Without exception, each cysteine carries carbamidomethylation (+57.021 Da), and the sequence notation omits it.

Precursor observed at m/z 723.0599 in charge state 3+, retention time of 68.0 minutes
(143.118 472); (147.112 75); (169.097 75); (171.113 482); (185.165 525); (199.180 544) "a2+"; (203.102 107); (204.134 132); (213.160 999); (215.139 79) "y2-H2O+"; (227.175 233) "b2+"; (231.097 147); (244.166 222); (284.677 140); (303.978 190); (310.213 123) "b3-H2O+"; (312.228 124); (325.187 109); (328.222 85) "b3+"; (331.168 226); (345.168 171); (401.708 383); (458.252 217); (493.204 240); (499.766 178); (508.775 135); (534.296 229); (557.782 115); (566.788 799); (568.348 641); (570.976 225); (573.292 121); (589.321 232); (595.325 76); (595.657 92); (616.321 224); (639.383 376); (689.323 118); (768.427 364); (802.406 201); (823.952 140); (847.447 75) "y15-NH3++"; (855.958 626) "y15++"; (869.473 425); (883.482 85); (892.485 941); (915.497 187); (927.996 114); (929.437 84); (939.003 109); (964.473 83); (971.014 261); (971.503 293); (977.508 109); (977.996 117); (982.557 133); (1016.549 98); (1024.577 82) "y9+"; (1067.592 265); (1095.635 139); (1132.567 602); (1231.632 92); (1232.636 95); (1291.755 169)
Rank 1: LITEPTEIM[Oxidation]VSERPPKPLT
Conf.: tentative, 60%

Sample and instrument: Source species: Bos taurus. Sample conditions: material: hypothalamic arcuate nucleus. Protease used: trypsin. Run on Q Exactive HF, fragmented with HCD.